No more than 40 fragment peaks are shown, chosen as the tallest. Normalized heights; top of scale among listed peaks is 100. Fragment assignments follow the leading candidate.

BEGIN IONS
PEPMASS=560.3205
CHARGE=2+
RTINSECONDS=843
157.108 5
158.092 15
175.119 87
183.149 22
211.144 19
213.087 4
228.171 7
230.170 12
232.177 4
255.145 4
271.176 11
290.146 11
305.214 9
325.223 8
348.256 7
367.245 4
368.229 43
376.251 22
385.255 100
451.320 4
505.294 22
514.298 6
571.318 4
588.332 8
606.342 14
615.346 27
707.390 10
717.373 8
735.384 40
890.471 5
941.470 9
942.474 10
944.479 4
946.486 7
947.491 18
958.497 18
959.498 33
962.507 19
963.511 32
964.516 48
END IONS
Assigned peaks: 157.108 y(1)-H2O, 158.092 y(1)-NH3, 175.119 y(1), 183.149 int(PL-CO), 211.144 int(PL), 271.176 y(2)-NH3, 305.214 tag ion, 348.256 a(1), 367.245 y(3)-H2O, 368.229 y(3)-NH3, 376.251 b(1), 385.255 y(3), 505.294 b(2), 514.298 y(4), 588.332 b(3)-H2O, 606.342 b(3), 615.346 y(5), 707.390 a(4), 717.373 b(4)-H2O, 735.384 b(4)
Proposed peptides:
* [TMTpro]-AETEPLR (0.98)
Calculated monoisotopic mass: 1118.6256 Da; Mass error: +0.7 ppm; Cleavages seen: 5 of 6; Species: Rattus norvegicus; Residues the ladder does not order: P5-L6

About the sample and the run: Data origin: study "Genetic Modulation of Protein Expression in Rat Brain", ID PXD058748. The biological material was derived from Rattus norvegicus. Proteins were cut into peptides with trypsin. MS/MS on Orbitrap Fusion, fragmentation by HCD.